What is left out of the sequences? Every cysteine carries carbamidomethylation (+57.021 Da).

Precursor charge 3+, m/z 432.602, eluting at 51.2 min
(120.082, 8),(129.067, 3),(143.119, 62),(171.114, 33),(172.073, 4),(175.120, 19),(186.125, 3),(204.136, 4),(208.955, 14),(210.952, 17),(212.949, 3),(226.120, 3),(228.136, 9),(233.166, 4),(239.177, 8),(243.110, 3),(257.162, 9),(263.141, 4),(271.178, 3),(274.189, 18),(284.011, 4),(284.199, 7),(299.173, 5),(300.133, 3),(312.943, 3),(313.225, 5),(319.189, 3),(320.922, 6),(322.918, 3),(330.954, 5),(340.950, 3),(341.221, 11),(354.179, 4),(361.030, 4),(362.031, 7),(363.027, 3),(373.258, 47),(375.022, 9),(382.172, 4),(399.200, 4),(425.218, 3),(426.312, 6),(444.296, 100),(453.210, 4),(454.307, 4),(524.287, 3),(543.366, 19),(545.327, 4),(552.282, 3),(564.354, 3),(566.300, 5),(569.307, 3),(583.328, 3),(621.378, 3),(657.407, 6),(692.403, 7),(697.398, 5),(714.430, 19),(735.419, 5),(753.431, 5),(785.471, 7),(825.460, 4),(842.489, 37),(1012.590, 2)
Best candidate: GLLGIGAGNVAVVR
P(correct): 99%
Alternatives: nothing close
PTMs: none; Formula: C57H102N18O16; Theoretical neutral mass: 1294.7721 Da; Share of listed intensity explained: 73%; Bond coverage: 12 of 13; Protein: Major facilitator superfamily domain-containing protein 8 (MFSD8, Q8NHS3); Location: 140-153; Taxon: Homo sapiens; Order not shown by the fragments: G1-L2
Fragment ions:
175.12 y1
274.19 y2
373.26 y3
444.30 y4
543.37 y5
657.41 y6
714.43 y7
785.47 y8
842.49 y9
1012.59 y11
171.11 b2
284.20 b3
341.22 b4
454.31 b5
753.43 b9
257.16 y2-17
697.40 y7-17
825.46 y9-17
564.35 b7-18
621.38 b8-18
735.42 b9-18
143.12 a2
313.23 a4
426.31 a5
129.07 internal GA
172.07 internal GN
228.14 internal GIG
243.11 internal AGN
299.17 internal GIGA
300.13 internal GAGN

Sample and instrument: The sample analysed here came from Homo sapiens. The peptides result from digestion with trypsin. The technique used to fragment the peptides was HCD.